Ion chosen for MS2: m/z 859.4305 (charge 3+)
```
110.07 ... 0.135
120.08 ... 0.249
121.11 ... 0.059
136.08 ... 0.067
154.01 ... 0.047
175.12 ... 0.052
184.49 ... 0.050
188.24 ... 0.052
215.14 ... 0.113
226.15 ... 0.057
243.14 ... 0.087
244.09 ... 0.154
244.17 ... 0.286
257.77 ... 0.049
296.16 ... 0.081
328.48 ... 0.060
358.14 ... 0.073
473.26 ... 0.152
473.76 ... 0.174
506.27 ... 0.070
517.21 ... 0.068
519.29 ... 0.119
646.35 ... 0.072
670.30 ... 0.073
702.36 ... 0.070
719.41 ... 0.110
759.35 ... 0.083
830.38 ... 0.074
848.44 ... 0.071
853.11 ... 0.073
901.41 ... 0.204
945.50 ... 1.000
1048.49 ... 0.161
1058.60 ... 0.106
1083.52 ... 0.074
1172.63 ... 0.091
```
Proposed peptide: no reliable match
Measured neutral mass: 2575.270 Da

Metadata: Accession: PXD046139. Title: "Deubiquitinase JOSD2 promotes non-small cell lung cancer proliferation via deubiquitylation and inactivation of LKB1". The sample material stems from Homo sapiens. Protein digestion was performed with trypsin. Fragmentation was carried out by HCD, with Q Exactive Plus as the instrument.